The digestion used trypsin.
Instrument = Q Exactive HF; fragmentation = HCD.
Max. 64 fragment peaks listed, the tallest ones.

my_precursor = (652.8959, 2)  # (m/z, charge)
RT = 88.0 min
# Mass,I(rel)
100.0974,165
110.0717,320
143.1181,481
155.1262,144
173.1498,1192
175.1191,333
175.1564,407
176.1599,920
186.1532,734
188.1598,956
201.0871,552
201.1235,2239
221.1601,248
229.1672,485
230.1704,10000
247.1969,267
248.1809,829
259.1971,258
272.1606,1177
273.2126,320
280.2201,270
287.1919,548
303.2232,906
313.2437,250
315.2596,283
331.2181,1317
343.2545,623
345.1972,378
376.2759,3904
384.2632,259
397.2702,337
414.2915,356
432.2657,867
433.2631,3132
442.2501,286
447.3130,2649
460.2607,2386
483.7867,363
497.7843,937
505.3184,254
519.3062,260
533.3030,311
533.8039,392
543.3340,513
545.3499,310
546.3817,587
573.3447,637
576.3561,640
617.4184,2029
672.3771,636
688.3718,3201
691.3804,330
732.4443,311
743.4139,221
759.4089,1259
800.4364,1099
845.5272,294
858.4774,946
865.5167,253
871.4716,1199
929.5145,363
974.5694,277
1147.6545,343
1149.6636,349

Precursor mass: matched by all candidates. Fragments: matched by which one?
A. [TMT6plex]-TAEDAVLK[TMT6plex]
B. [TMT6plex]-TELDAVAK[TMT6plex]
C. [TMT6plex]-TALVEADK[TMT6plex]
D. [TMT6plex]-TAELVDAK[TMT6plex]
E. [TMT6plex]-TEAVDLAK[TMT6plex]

The peptide is [TMT6plex]-TELDAVAK[TMT6plex] (B). Matched b and y ions: 4 for A, 14 for B, 5 for C, 6 for D and 8 for E.

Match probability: 0.99
Annotation: y1 376.2759 | y2 447.3130 | y3 546.3817 | y4 617.4184 | y5 732.4443 | y6 845.5272 | y7 974.5694 | b1 331.2181 | b2 460.2607 | b3 573.3447 | b4 688.3718 | b5 759.4089 | b6 858.4774 | b7 929.5145 | b2-H2O 442.2501 | a1 303.2232 | a2 432.2657 | a3 545.3499 | cleaved tag 230.1704